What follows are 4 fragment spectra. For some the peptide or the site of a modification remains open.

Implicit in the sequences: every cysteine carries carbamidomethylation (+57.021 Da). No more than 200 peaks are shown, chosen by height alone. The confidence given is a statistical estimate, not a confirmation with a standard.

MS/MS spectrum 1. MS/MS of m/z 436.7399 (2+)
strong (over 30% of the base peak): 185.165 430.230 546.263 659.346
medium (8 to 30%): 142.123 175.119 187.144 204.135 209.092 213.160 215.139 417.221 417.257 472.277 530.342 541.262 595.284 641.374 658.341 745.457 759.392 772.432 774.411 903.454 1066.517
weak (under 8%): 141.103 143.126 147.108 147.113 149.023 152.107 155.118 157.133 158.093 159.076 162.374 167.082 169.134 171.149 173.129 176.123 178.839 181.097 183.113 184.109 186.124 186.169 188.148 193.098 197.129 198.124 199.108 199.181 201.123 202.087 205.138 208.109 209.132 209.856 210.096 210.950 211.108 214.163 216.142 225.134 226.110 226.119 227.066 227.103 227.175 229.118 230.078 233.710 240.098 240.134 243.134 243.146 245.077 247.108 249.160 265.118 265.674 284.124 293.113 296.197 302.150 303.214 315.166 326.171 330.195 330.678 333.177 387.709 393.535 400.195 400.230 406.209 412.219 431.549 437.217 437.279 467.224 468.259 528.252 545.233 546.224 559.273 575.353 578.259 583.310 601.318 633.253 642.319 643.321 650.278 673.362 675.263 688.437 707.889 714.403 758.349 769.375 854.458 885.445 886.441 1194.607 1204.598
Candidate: LTVEPEGK
Confidence: 0.99
Runners-up: -
Monoisotopic mass: 871.4651 Da
Backbone bonds with an ion: 7 of 7
From protein: ATP-dependent RNA helicase SUPV3L1, mitochondrial (Supv3l1, Q80YD1)
Peak identities:
147.113 y1
204.135 y2
333.177 y3
430.230 y4
559.273 y5
658.341 y6
759.392 y7
215.139 b2
186.124 y2-H2O
315.166 y3-H2O
412.219 y4-H2O
541.262 y5-H2O
197.129 b2-H2O
296.197 b3-H2O
187.144 a2
284.124 internal-PEG
326.171 internal-VEP
188.148 a2 M+1
205.138 y2 M+1
216.142 b2 M+1

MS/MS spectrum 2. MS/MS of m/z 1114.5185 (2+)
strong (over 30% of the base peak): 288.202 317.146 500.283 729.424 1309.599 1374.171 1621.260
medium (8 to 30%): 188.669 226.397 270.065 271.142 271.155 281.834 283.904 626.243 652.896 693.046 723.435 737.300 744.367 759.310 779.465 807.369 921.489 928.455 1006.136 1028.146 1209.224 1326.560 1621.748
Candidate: SASAISSDSISTSADNFSPDLR
Confidence: 0.60
Runners-up: -
Peak identities:
288.202 y2
500.283 y4
1309.599 y12
317.146 b4

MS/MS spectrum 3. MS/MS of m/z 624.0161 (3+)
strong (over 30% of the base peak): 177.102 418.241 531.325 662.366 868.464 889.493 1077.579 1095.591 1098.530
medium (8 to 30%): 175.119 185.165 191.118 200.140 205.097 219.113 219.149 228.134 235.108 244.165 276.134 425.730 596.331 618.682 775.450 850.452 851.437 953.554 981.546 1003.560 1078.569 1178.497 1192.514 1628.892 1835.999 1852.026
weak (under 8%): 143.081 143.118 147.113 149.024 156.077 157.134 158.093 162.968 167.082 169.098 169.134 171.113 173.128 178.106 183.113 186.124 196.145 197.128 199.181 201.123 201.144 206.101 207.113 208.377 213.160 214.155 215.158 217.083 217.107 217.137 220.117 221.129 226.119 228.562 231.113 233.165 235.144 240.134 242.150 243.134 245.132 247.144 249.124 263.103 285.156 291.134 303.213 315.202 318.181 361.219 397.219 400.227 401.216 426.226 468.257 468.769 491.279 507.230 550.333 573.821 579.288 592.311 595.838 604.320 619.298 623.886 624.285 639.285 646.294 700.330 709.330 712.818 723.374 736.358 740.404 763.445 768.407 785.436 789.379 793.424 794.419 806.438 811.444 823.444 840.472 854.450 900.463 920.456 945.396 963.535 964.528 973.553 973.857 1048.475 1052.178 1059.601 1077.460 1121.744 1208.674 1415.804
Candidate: QISRPSAAGINLMIGSVR
Confidence: 0.99
Runners-up: -
Monoisotopic mass: 1869.0255 Da
Backbone bonds with an ion: 11 of 17
From protein: ATP-dependent RNA helicase A (Dhx9, O70133)
Peak identities:
175.119 y1
361.219 y3
418.241 y4
531.325 y5
662.366 y6
775.450 y7
889.493 y8
1059.601 y10
1628.892 y16
242.150 b2
740.404 b7
811.444 b8
868.464 b9
981.546 b10
491.279 b10^2
1095.591 b11
1208.674 b12
158.093 y1-NH3
400.227 y4-H2O
401.216 y4-NH3
806.438 y16-NH3^2
468.257 b4-NH3
723.374 b7-NH3
794.419 b8-NH3
397.219 b8-H2O^2
850.452 b9-H2O
851.437 b9-NH3
425.730 b9-H2O^2
426.226 b9-NH3^2
963.535 b10-H2O
1077.579 b11-H2O
1078.569 b11-NH3
595.838 b12-H2O^2
596.331 b12-NH3^2
214.155 a2
840.472 a9
953.554 a10
143.081 internal-AA
143.118 internal-GI-CO
171.113 internal-GI
173.128 internal-IS-CO
183.113 internal-IS-H2O
200.140 internal-IN-CO
201.123 internal-IS
217.137 internal-LM-CO
228.134 internal-IN
245.132 internal-LM
285.156 internal-GIN
201.144 internal-IN-CO M+1
215.158 a2 M+1

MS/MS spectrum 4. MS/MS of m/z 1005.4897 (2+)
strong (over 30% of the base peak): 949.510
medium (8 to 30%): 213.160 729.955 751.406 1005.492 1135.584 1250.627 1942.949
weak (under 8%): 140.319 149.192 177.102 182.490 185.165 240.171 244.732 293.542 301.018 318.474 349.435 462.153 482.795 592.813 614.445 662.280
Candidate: VGDFGDAVNWPTPGEIAHK
Confidence: 0.60
Runners-up: -
Peak identities:
751.406 y7
949.510 y9
1135.584 y10
662.280 b7
1005.492 prec^2

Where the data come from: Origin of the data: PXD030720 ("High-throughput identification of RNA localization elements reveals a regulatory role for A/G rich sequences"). The sample material stems from Mus musculus. The study identifies RNA sequence elements in mouse 3′ UTRs that direct transcripts to neurites, using a massively parallel reporter assay in neuronal cell lines. Proteins binding the identified localization elements were found by pull-down with desthiobiotinylated RNA probes from lysates of differentiated CAD or N2a cells, followed by LC-MS/MS. Protease for the digest: trypsin. MS/MS acquired on Q Exactive HF. Charge deconvolution was applied to those fragments whose charge was readable.